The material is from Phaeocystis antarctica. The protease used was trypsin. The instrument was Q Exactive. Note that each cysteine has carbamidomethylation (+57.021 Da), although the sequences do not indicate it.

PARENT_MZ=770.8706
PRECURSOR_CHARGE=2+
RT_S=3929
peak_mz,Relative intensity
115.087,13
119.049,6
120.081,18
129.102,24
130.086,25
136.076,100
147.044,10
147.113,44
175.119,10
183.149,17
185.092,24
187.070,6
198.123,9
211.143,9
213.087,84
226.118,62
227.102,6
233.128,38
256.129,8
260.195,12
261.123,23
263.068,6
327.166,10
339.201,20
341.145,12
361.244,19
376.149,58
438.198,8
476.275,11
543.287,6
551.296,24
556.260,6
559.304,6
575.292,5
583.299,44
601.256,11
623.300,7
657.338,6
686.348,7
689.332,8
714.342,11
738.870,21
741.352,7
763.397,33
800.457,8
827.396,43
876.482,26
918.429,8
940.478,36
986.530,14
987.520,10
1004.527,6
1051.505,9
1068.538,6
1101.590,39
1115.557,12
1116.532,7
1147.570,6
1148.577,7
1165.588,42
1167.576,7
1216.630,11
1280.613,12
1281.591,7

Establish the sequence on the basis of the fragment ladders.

Precursor m/z 770.8706, charge 2+, neutral mass 1539.727 Da.

The y-ion series, read from the C-terminus, with a start of 19.018 (water plus a proton):
y1 147.113: +128.095 = K
y2 260.195: +113.082 = L/I
y3 361.244: +101.049 = T
y4 476.275: +115.031 = D
y5 623.300: +147.025 = M(+15.99)
y7 827.396: +204.096 = possibly F + G
y8 940.478: +113.082 = L/I
y9 1068.538: +128.060 = Q
y10 1165.588: +97.050 = P
y11 1280.613: +115.025 = D
Mass difference, last y ion to MH+: 260.12 = possibly L/I + M(+15.99), or P + Y

b series, N-terminal end first, starting from the mass of a proton (1.007):
b2 261.123: +260.116 = possibly L/I + M(+15.99), or P + Y
b3 376.149: +115.026 = D
b5 601.256: +225.107 = possibly P + Q
b6 714.342: +113.086 = L/I
b8 918.429: +204.087 = possibly F + G

That gives <gap 260.116>DPQL<gap 204.087>M(ox)DTLK; these steps do not settle the rest. Any L could be I.

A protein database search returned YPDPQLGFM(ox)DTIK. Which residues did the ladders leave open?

- YP: calculated 260.116, observed 260.116
- GF: calculated 204.090, observed 204.087
Peptide mass: 1539.728 Da (calculated).

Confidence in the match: 99%
Ion assignments: 147.113 [y1], 260.195 [y2], 361.244 [y3], 476.275 [y4], 623.300 [y5], 827.396 [y7], 940.478 [y8], 1068.538 [y9], 1165.588 [y10], 583.299 [y10++], 1280.613 [y11], 689.332 [y12++], 261.123 [b2], 376.149 [b3], 601.256 [b5], 714.342 [b6], 918.429 [b8], 129.102 [y1-H2O], 130.086 [y1-NH3], 559.304 [y5-CH4SO], 763.397 [y7-CH4SO], 876.482 [y8-CH4SO], 1051.505 [y9-NH3], 1101.590 [y10-CH4SO], 1147.570 [y10-H2O], 551.296 [y10-CH4SO++], 657.338 [y12-CH4SO++], 233.128 [a2], 686.348 [a6], 738.870 [prec-CH4SO++], 185.092 [int(PD-CO)], 198.123 [int(PQ-CO)], 213.087 [int(PD)], 226.118 [int(PQ)], 263.068 [int(M(ox)D)], 339.201 [int(PQL)], 341.145 [int(DPQ)], 438.198 [int(PDPQ)], 120.081 [Imm-F], 136.076 [Imm-Y], 1148.577 [y10-H2O isotope]